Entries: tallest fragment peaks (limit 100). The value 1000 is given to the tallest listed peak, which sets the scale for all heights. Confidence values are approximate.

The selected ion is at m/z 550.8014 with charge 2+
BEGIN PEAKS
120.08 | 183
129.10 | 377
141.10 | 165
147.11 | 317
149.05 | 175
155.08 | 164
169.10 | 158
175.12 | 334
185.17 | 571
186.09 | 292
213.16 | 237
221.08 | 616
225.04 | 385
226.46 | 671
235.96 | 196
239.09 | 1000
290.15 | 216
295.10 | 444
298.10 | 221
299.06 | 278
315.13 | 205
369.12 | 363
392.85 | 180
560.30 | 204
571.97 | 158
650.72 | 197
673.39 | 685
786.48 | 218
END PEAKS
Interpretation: ANEILADNLK - 0.99
PTMs: none; Calculated monoisotopic mass: 1099.5873 Da; Intensity explained: 27%; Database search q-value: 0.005; Observed mass: 1099.588 Da
Annotated peaks: {"y1-H2O": 129.10, "y1": 147.11, "b2": 186.09, "b3-NH3": 298.10, "b3": 315.13, "y5": 560.30, "y6": 673.39, "y7": 786.48}

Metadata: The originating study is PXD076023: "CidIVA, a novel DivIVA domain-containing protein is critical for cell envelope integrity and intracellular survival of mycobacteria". Conditions of this sample: organism: Mycobacterium smegmatis; material: cell lysate immunoprecipitate; treatment: anti-FLAG pull-down; time: 12 h growth. Peptides were produced with trypsin as the protease. Acquisition: HCD on orbitrap.